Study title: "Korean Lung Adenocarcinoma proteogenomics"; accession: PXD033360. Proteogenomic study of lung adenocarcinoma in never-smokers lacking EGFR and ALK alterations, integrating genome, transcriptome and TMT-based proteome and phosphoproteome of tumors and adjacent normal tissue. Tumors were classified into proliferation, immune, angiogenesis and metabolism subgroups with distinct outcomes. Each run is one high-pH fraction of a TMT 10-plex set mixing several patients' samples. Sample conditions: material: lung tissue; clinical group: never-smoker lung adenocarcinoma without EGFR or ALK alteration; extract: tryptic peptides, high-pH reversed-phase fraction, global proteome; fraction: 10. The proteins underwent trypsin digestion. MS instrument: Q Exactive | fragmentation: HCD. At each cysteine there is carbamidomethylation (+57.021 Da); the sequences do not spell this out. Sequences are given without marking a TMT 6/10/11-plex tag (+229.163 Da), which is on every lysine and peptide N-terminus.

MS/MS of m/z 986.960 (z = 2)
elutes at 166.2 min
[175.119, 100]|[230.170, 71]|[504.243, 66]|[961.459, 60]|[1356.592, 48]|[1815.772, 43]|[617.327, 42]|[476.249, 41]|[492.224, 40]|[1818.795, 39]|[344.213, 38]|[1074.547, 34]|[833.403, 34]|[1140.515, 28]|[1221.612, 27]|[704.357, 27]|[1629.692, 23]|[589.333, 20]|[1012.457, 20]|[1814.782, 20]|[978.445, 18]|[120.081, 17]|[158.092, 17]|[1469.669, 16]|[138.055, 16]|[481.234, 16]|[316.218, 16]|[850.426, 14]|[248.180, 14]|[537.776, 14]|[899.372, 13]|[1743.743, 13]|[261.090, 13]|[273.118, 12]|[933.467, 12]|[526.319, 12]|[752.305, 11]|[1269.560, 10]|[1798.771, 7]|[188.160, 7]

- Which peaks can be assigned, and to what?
  120.081 F immonium | 158.092 y1-NH3 | 175.119 y1 | 230.170 cleaved tag | 261.090 int(ME) | 273.118 y2-NH3 | 316.218 a1 | 344.213 b1 | 476.249 a2 | 492.224 y4 | 504.243 b2 | 589.333 a3 | 617.327 b3 | 704.357 b4 | 752.305 y6 | 833.403 b5 | 899.372 y7 | 933.467 a6 | 961.459 b6 | 978.445 p-NH3^2+ | 1012.457 y8 | 1074.547 b7 | 1140.515 y9 | 1221.612 b8 | 1269.560 y10 | 1356.592 y11 | 1469.669 y12 | 1629.692 y13

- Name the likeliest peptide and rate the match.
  {"NCISEQLFMEMADR": "99%"}

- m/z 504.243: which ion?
  Assignment for m/z 504.243: b2, i.e. the first 2 residues (NC), charge 1+.

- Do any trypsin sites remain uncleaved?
  Missed sites: 0.